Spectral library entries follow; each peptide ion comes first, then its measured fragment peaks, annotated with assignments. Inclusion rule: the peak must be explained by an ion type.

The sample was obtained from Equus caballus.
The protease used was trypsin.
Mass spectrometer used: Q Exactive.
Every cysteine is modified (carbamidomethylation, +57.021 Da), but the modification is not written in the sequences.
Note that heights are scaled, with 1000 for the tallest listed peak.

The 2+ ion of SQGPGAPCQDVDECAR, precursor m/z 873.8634
175.119|151 = y1
212.103|232 = internal-GPG
216.098|106 = b2
226.119|107 = internal-PGA
229.130|62 = y2-NH3
273.119|32 = b3
283.140|156 = internal-QGP
406.187|98 = y3
480.220|99 = b6-H2O
501.176|111 = internal-PCQD
535.229|329 = y4
650.258|140 = y5
749.326|194 = y6
864.353|139 = y7
992.408|81 = y8
1152.438|109 = y9
1232.466|52 = y10-NH3
1249.494|1000 = y10
1320.524|58 = y11
1377.548|62 = y12
1474.594|61 = y13
1531.615|65 = y14
Match probability: 99%

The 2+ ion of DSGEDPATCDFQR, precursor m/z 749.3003
141.102|130 = internal-PA-CO
145.061|47 = internal-SG
159.077|91 = internal-GE-CO
169.097|172 = internal-PA
175.072|188 = a2
175.119|282 = y1
185.056|325 = b2-H2O
185.092|38 = internal-DP-CO
187.071|369 = internal-GE
203.066|209 = b2
213.087|60 = internal-DP
227.066|49 = internal-ED-H2O
242.077|380 = b3-H2O
245.077|127 = internal-ED
260.088|64 = b3
270.145|41 = internal-PAT
274.104|63 = internal-SGE
284.088|103 = internal-GED-H2O
284.124|78 = internal-DPA
286.151|38 = y2-NH3
302.098|267 = internal-GED
303.178|60 = y2
361.135|52 = a4
371.120|94 = b4-H2O
385.172|33 = internal-DPAT
389.131|134 = b4
450.246|316 = y3
486.147|68 = b5-H2O
504.158|53 = b5
545.203|45 = internal-PATCD
565.275|98 = y4
725.305|218 = y5
826.352|374 = y6
897.389|200 = y7
976.427|52 = y8-H2O
994.442|1000 = y8
1109.470|146 = y9
Match probability: 99%

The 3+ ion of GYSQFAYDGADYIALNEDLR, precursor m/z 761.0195
136.076|1000 = Y immonium
157.134|90 = internal-IA-CO
158.093|52 = y1-NH3
173.056|33 = internal-DG
175.119|219 = y1
185.129|43 = internal-IA
193.098|170 = a2
216.098|102 = internal-SQ
221.092|87 = b2
244.093|87 = internal-NE
251.102|70 = internal-YS
271.178|31 = y2-NH3
279.098|47 = internal-YD
288.203|550 = y2
336.117|22 = internal-YDG
359.121|60 = internal-NED
403.230|54 = y3
532.272|53 = y4
629.289|35 = y5-NH3
646.316|207 = y5
742.373|34 = y6-NH3
759.400|170 = y6
830.437|306 = y7
943.519|97 = y8
1106.577|33 = y9
Match probability: 99%